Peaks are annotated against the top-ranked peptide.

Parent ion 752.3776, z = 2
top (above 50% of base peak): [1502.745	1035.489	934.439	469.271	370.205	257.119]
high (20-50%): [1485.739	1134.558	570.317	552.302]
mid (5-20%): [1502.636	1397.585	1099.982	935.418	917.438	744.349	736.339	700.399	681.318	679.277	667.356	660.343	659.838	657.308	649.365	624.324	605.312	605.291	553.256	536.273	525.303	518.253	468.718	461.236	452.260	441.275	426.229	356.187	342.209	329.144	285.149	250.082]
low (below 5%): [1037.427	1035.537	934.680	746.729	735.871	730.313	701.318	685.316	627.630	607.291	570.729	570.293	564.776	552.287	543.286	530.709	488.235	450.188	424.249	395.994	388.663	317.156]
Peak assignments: [(605.291, "y6"), (736.339, "y7"), (934.439, "y9"), (1035.489, "y10"), (518.253, "y10++"), (1134.558, "y11"), (624.324, "y12++"), (659.838, "y13++"), (257.119, "b3"), (370.205, "b4"), (469.271, "b5"), (570.317, "b6"), (649.365, "b7-H2O"), (660.343, "y13++ isotope")]
Call: ANAIVTPTMSGNTAR [99%]
PTMs: none; Molecular formula: C61H106N20O22S; Precursor error: -7.0 ppm; Cleavages seen: 7 of 14; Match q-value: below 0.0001; Precursor neutral mass: 1502.741 Da; Order taken from the database: A1-N2, P7-T8, S10-R15

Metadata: Proteins were proteolysed with trypsin.